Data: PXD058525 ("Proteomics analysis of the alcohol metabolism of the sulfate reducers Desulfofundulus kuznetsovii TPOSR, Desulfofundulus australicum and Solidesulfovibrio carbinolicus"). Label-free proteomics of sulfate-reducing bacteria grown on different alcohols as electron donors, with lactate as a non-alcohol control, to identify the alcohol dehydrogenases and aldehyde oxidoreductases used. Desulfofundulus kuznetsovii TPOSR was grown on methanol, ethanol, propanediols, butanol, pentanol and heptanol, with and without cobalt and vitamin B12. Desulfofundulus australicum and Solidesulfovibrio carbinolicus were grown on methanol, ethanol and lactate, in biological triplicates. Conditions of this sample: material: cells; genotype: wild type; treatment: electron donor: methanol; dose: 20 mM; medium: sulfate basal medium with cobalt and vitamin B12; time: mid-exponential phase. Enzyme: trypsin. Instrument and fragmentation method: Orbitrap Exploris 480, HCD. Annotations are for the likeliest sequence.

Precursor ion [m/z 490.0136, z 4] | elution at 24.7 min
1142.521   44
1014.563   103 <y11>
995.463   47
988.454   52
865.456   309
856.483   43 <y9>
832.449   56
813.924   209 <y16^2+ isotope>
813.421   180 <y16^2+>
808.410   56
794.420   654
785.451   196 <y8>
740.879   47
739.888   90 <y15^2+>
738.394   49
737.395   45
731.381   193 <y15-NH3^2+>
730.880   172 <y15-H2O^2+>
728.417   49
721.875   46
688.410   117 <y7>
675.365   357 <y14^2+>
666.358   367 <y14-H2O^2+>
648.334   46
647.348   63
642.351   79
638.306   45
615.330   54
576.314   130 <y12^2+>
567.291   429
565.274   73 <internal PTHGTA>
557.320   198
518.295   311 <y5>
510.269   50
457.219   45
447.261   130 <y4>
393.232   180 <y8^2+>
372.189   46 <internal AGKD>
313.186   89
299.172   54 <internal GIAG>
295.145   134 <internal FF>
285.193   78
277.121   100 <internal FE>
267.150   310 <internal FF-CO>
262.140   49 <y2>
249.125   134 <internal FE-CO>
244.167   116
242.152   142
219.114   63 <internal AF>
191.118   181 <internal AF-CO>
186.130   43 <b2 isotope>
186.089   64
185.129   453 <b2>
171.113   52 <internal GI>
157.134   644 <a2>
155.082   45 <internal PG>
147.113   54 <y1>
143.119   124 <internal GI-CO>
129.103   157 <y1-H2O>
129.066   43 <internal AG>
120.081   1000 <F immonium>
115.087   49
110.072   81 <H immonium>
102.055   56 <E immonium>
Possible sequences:
1. LAFFEPTHGTAPGIAGKDK	0.99
Modified residues: none
Molecular formula: C90H137N23O26
Precursor mass error: +7.5 ppm
Bond coverage: 13 of 18
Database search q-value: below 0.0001
Protein match: isocitrate dehydrogenase (NADP(+)) (C3Y92_12950, A0A4P6HM41)
Precursor neutral mass: 1956.025 Da
Order not fixed by the main ion series: L1-A2, P6-T7, G9-T10, G13-I14, G16-K17
Probably co-isolated: IAGAVGFSTR (2+), giving b3 242.152, b4 313.186, y4 510.269, y5 567.291, y7 737.395, y8 794.420, y9 865.456